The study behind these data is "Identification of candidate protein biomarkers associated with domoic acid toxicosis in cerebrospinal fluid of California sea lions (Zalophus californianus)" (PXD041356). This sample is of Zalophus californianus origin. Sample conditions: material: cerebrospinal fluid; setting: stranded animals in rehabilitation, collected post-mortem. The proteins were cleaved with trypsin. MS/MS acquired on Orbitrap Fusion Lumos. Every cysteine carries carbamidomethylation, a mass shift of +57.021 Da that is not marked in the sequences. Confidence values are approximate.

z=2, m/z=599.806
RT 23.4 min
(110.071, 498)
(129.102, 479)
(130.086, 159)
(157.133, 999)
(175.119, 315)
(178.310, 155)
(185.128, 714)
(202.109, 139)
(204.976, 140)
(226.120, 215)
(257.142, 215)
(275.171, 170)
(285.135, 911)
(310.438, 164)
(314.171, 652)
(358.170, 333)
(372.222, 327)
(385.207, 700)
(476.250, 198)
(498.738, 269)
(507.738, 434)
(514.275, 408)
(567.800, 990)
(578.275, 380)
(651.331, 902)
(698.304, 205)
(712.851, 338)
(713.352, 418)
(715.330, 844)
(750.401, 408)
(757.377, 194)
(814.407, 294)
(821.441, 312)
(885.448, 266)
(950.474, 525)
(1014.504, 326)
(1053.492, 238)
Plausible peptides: {"AIEAVHNAAM(ox)R": 0.99}
Monoisotopic mass: 1197.5924 Da
Share of listed intensity explained: 69%
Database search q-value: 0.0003
Protein: NCK-interacting protein with SH3 domain (NCKIPSD, A0A6J2CJM5)
Location: 165-175
Neutral mass: 1197.597 Da
Labelled peaks: 175.119 y(1); 578.275 y(5); 715.330 y(6); 358.170 y(6)(2+); 814.407 y(7); 885.448 y(8); 507.738 y(9)(2+); 185.128 b(2); 314.171 b(3); 385.207 b(4); 514.275 y(5)-CH4SO; 651.331 y(6)-CH4SO; 698.304 y(6)-NH3; 750.401 y(7)-CH4SO; 821.441 y(8)-CH4SO; 950.474 y(9)-CH4SO; 498.738 y(9)-H2O(2+); 157.133 a(2); 567.800 precursor-CH4SO(2+); 110.071 immonium H